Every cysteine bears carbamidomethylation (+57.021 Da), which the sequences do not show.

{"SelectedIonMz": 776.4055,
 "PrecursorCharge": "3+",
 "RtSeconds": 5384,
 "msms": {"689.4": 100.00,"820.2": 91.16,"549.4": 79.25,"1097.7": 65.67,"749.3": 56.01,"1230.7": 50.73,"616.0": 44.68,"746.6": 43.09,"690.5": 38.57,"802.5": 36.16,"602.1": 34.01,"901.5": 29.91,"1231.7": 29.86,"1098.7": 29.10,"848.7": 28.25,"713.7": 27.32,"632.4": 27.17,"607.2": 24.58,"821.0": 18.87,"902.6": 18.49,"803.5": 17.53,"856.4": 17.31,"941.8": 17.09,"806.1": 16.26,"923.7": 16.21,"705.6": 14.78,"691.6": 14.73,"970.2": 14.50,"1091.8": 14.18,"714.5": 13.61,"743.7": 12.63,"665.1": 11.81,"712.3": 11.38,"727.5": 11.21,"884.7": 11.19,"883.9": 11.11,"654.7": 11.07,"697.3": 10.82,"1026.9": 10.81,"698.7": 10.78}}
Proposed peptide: GEYGFHGVNIGVPVVLGAN[+0.9840]GIEK, probability 0.85
Modifications: deamidation on N19 | Molecular formula: C106H163N27O32 | Monoisotopic mass: 2326.1957 Da | Precursor mass error: -0.5 ppm | Explained intensity: 65% | Bond coverage: 9 of 22 | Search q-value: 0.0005 | Source protein: L-lactate dehydrogenase (ldh, P0C0J2) | Location: 261-283 | Neutral mass: 2326.195 Da | Order not fixed by the main ion series: G1-V12, P13-V14, E22-K23
Assigned peaks: 689.4: y7; 820.2: b16^2+; 549.4: y11^2+; 1097.7: y11; 1230.7: b12; 616.0: b12^2+; 690.5: y7 isotope; 802.5: y8; 901.5: y9; 1231.7: b12 isotope; 1098.7: y11 isotope; 848.7: b17^2+; 632.4: y6; 902.6: y9 isotope; 803.5: y8 isotope; 941.8: b19^2+; 970.2: b20^2+; 883.9: b18^2+; 1026.9: b21^2+

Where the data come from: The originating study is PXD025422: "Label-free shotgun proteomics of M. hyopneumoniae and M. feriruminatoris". Species listed for the study: Mesomycoplasma hyopneumoniae 232 and Mycoplasma feriruminatoris. Conditions of this sample: strain: 232; material: cells; medium: Hayflick medium without glucose with 0.5% sodium pyruvate; time: 48 h growth. Proteolysis: trypsin. Mass spectrometer: LTQ Orbitrap Velos. Fragmentation method: CID. The fragment scans are low resolution (about ±0.5 m/z).